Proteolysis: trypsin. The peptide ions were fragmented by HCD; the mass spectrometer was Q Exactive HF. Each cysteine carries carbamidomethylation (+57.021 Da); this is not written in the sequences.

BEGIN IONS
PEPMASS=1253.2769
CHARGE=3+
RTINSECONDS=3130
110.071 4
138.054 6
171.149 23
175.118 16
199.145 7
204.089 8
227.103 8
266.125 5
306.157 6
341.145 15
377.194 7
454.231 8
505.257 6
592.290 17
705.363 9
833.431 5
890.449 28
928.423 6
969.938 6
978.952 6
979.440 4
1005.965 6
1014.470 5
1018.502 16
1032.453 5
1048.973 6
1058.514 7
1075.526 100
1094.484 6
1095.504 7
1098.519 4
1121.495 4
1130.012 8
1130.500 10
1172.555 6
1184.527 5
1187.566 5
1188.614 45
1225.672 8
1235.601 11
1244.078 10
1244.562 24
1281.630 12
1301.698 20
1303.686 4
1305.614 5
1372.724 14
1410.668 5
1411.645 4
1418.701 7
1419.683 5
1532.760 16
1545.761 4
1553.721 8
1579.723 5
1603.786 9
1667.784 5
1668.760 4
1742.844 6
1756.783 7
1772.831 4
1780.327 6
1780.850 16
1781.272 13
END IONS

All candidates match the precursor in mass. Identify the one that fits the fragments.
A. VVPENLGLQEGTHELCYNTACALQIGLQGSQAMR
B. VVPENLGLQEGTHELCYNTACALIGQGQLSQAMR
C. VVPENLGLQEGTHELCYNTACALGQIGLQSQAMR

Answer: B

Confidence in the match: 99%
Identified fragments:
imm H	110.071
a2	171.149
y1	175.118
b2	199.145
internal PE	227.103
y2	306.157
internal PEN	341.145
y3	377.194
internal PENL	454.231
y4	505.257
y5	592.290
y6	705.363
y7	833.431
y8	890.449
y9	1018.502
y10-NH3	1058.514
y10	1075.526
b21-H2O^2	1184.527
y11	1188.614
y12	1301.698
y13	1372.724
y14	1532.760
y28^2	1553.721
y15	1603.786
y32^2	1780.327